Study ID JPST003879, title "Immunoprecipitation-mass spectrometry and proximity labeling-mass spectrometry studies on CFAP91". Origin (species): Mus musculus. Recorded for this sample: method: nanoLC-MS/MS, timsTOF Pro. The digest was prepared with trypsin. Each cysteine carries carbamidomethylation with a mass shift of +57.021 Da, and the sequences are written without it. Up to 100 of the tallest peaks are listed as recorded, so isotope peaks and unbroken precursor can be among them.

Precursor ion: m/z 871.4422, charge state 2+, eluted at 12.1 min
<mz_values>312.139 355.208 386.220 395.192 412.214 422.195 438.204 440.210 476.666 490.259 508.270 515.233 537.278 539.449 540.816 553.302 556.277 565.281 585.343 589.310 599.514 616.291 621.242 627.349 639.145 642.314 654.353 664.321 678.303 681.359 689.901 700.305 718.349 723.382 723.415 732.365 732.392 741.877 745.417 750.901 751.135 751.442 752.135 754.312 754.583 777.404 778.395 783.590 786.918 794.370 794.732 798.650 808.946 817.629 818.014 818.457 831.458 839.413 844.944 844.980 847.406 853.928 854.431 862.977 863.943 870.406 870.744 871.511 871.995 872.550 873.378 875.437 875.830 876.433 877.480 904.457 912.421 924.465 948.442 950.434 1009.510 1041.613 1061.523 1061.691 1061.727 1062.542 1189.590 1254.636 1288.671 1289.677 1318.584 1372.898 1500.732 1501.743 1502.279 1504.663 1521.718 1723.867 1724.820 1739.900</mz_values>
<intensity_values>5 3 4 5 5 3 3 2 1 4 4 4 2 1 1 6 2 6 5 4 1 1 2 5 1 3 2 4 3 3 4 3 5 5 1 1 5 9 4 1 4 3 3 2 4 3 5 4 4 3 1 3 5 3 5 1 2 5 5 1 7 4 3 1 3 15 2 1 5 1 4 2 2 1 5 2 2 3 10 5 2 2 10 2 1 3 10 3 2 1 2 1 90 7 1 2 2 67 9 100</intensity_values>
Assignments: 589.31 = y5; 718.35 = y6; 847.41 = y7; 948.44 = y8; 1061.52 = y9; 1189.59 = y10; 1288.67 = y11; 1500.73 = y13; 553.30 = b5; 681.36 = b6; 741.88 = y13-H2O²⁺; 664.32 = b6-NH3; 777.40 = b7-NH3; 877.48 = b8-H2O; 440.21 = internal PDVQ; 1289.68 = y11 M+1; 1501.74 = y13 M+1
Call: QLPDVQLTEEEEAIK
Probability correct: 0.99
Close rivals: nothing close
Modifications: none | Monoisotopic mass: 1740.8782 Da | Intensity explained: 30% | Cleavages seen: 8 of 14 | From protein: Adenylate kinase 9 (Ak9, G3UYQ4) | Location: 1059-1073 | Protein's organism: Mus musculus | Measured neutral mass: 1740.870 Da | Order not fixed by the main ion series: Q1-L2, P3-D4, E11-K15